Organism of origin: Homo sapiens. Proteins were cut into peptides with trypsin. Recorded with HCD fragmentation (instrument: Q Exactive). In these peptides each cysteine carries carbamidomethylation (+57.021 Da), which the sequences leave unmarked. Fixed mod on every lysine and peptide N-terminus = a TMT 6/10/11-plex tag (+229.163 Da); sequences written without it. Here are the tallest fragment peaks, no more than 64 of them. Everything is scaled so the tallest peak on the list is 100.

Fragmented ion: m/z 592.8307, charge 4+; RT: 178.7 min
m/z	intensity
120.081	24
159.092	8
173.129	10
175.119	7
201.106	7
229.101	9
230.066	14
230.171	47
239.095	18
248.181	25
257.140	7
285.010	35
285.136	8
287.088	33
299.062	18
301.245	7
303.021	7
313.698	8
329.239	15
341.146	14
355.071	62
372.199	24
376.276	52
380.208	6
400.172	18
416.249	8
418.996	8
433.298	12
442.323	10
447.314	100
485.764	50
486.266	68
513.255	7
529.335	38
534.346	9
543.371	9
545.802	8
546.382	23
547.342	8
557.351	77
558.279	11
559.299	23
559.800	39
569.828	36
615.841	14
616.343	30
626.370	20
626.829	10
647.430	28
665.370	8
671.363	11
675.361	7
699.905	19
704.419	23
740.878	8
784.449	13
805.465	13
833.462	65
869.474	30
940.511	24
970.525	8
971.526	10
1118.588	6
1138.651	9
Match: no confident match
Neutral mass: 2367.294 Da